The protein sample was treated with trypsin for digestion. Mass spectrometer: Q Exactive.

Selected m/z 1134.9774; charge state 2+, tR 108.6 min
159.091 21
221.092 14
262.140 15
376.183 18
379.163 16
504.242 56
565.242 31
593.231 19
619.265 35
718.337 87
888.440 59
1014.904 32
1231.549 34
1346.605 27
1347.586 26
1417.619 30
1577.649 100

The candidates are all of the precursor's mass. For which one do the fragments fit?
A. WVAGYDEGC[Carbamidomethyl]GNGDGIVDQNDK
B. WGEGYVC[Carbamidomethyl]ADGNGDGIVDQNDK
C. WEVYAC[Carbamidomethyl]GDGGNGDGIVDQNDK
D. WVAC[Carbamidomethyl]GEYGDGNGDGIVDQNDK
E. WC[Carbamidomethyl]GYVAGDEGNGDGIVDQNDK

Answer: B
b and y ions with a match: 8 for A, 10 for B, 7 for C, 8 for D and 7 for E.

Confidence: 99%
Fragment matches:
159.091: imm W
221.092: int. GY
262.140: y2+
376.183: y3+
504.242: y4+
565.242: a5+
593.231: b5+
619.265: y5+
718.337: y6+
888.440: y8+
1231.549: y12+
1417.619: y14+
1577.649: y15+